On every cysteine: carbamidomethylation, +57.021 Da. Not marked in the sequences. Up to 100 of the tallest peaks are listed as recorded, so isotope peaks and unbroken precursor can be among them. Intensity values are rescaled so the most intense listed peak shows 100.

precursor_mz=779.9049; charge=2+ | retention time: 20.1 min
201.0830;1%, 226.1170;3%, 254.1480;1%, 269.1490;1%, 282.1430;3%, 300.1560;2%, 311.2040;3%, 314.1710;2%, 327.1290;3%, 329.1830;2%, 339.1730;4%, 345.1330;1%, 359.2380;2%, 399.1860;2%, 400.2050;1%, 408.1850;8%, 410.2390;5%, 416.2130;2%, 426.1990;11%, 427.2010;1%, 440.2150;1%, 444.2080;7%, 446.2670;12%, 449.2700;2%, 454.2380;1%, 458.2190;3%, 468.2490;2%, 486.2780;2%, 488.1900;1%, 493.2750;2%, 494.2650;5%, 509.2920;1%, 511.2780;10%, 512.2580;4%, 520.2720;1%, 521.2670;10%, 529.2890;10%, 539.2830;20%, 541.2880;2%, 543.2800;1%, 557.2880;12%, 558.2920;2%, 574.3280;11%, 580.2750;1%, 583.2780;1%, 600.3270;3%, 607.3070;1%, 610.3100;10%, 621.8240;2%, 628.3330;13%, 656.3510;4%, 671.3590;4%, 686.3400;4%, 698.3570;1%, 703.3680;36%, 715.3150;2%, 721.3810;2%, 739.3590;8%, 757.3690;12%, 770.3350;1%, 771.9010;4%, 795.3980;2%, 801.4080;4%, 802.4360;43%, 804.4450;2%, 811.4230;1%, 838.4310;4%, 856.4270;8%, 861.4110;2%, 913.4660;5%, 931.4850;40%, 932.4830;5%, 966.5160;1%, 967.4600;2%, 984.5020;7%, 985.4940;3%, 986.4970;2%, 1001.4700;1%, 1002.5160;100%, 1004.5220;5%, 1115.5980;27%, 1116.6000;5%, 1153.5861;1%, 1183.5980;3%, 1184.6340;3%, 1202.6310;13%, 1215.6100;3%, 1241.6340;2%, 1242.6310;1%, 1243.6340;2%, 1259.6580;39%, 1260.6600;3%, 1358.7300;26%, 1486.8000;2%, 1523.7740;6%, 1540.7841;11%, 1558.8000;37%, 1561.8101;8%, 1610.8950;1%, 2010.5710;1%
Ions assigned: 359.2380 = y3 +ALR; 446.2670 = y4 +S; 574.3280 = y5 +Q; 703.3680 = y6 +E; 802.4360 = y7 +V; 931.4850 = y8 +E; 1002.5160 = y9 +A; 1115.5980 = y10 +I; 1202.6310 = y11 +S; 1259.6580 = y12 +G; 1358.7300 = y13 +V; 201.0830 = b2 +EA; 300.1560 = b3 +V; 444.2080 = b5 +GS; 557.2880 = b6 +I; 628.3330 = b7 +A; 757.3690 = b8 +E; 856.4270 = b9 +V; 686.3400 = y6-NH3; 913.4660 = y8-H2O; 984.5020 = y9-H2O; 1184.6340 = y11-H2O; 1241.6340 = y12-H2O; 621.8240 = y12-NH3²⁺; 671.3590 = y13-NH3²⁺; 282.1430 = b3-H2O; 426.1990 = b5-H2O; 539.2830 = b6-H2O; 610.3100 = b7-H2O; 739.3590 = b8-H2O; 838.4310 = b9-H2O; 967.4600 = b10-H2O; 416.2130 = a5; 1558.8000 = prec; 314.1710 = internal IAE; 329.1830 = internal GSIA; 427.2010 = b5-H2O+i; 558.2920 = b6+i; 932.4830 = y8+i; 1116.6000 = y10+i; 1242.6310 = y12-H2O+i; 1243.6340 = y12-H2O+2i; 1260.6600 = y12+i
Candidates:
* EAVGSIAEVEQSALR: very high, 99%
PTMs: none; Molecular formula: C65H111N19O25; Monoisotopic mass: 1557.7999 Da; Precursor error: -3.0 ppm; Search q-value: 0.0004; From protein: Methyl-accepting chemotaxis protein McpR, putative (CC_2810, Q9A4M0); Protein positions: 248-262; Residues whose order the peaks leave open: E1-A2, A13-R15

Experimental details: Digestion protease: trypsin. Measured on timsTOF Pro.